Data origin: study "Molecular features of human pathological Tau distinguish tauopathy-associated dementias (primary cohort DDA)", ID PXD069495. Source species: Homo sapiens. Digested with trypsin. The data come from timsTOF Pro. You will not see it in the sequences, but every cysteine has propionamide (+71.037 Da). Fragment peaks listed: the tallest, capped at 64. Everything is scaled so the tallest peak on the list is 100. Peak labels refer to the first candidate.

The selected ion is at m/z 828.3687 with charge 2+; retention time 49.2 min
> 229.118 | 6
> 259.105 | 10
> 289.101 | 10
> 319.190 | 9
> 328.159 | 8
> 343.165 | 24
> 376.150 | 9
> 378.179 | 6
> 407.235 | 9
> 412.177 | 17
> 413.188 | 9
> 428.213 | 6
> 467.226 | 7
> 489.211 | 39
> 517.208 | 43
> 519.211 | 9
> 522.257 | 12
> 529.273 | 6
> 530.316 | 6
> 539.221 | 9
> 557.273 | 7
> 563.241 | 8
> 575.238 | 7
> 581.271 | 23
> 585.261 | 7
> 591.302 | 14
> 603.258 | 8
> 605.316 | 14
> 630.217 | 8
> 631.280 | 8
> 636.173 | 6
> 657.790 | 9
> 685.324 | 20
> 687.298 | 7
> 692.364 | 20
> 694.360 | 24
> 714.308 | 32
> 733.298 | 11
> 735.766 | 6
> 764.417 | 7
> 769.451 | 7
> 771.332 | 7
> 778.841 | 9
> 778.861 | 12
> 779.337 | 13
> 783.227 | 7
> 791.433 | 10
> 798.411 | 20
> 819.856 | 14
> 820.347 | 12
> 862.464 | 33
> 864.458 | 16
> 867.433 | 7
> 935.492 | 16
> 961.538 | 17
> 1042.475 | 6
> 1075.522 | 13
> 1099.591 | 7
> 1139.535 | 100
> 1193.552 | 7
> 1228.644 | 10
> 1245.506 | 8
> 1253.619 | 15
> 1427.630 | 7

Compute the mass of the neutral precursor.
The calculation (m/z − 1.00728) × 2 returns 1654.723 Da.

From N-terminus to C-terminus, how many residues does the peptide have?
Residues: 13.

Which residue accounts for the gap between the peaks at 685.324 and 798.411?
With a residue mass of 113.084, leucine or isoleucine (L/I) matches the gap of 113.087.

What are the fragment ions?
y9 at 1139.54, b4 at 517.21, a4 at 489.21, y11²⁺ at 714.31, b3 at 343.17, y6 at 798.41, y5 at 685.32, precursor-NH3²⁺ at 819.86, y12²⁺ iso1 at 779.34, y4 at 522.26, y12²⁺ at 778.84, y3 at 407.24, YDIM(ox) internal at 539.22, y11 at 1427.63, y8 at 1042.48, b2 at 229.12

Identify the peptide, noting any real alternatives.
VENCPDELYDIM(ox)K
Probability: 99%

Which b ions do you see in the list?
b2, b3 and b4.

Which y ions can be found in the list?
y3, y4, y5, y6, y8, y9, y11 and y12.

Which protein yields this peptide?
Tyrosine-protein kinase Lyn (LYN, P07948), residues 465 to 477.

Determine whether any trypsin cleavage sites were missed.
Missed cleavages: none.